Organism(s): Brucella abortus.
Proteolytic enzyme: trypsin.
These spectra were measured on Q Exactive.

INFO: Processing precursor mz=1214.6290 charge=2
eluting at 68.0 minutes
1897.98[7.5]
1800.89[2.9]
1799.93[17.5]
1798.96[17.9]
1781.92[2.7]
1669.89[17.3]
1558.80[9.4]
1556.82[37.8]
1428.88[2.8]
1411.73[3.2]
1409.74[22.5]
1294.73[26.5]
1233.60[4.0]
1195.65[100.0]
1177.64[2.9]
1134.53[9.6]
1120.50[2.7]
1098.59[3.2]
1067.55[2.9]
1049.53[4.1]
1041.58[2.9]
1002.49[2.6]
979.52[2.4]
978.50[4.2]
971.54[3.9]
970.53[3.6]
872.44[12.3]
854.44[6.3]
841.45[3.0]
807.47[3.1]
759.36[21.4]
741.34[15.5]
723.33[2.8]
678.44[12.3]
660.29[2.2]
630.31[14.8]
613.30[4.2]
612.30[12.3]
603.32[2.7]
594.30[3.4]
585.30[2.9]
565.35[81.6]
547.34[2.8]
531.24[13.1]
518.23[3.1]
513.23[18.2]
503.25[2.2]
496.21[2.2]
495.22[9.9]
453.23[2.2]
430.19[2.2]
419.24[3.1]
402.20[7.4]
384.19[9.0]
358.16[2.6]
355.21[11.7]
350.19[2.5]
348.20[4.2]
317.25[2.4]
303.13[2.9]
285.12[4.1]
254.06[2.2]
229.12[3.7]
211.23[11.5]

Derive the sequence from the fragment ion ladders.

The 2+ precursor at m/z 1214.6290 corresponds to a neutral mass of 2427.243 Da.

y ladder, read from the C-terminal end, beginning with water plus a proton (19.018):
y? 355.21: +336.19 = a gap, not read here
y? 565.35: +210.14 = possibly L/I + P
y? 678.44: +113.09 = L/I
y? 807.47: +129.03 = E
y? 970.53: +163.06 = Y
y? 1041.58: +71.05 = A
y? 1098.59: +57.01 = G
y? 1195.65: +97.06 = P
y? 1294.73: +99.08 = V
y? 1409.74: +115.01 = D
y? 1556.82: +147.08 = F
y? 1669.89: +113.07 = L/I
y? 1897.98: +228.09 = possibly M + P, or N + N
Last y ion to MH+: 530.27 = a gap, not read here

The b ladder begins at 1.007 (a proton) and is read from the N-terminus:
b? 303.13: +302.12 = a gap, not read here
b? 402.20: +99.07 = V
b? 531.24: +129.04 = E
b? 630.31: +99.07 = V
b? 759.36: +129.05 = E
b? 872.44: +113.08 = L/I
b? 1134.53: +262.09 = possibly D + F, or M + M
b? 1233.60: +99.07 = V

Partial sequence: <gap 302.12>VEVELFDVPGAYEL<gap 210.14><gap 336.19>. L is written for L/I.

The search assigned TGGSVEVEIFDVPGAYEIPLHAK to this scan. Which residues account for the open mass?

302.12 = TGGS (calculated 302.123)
210.14 = PL (calculated 210.137)
336.19 = HAK (calculated 336.191)
Whole peptide: calculated 2427.232 Da, measured 2427.243.

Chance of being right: 99%
Fragment annotation: 229.12 is VE internal, 285.12 is b4-18, 303.13 is b4, 348.20 is PLH internal, 355.21 is y3, 358.16 is EVE internal, 384.19 is b5-18, 402.20 is b5, 419.24 is PLHA internal, 503.25 is a6, 513.23 is b6-18, 518.23 is PGAYE internal, 531.24 is b6, 565.35 is y5, 612.30 is b7-18, 630.31 is b7, 678.44 is y6, 741.34 is b8-18, 759.36 is b8, 807.47 is y7, 854.44 is b9-18, 872.44 is b9, 970.53 is y8, 971.54 is y8+i, 1041.58 is y9, 1098.59 is y10, 1134.53 is b11, 1177.64 is y11-18, 1195.65 is y11, 1233.60 is b12, 1294.73 is y12, 1409.74 is y13, 1556.82 is y14, 1669.89 is y15, 1781.92 is y16-17, 1798.96 is y16, 1897.98 is y17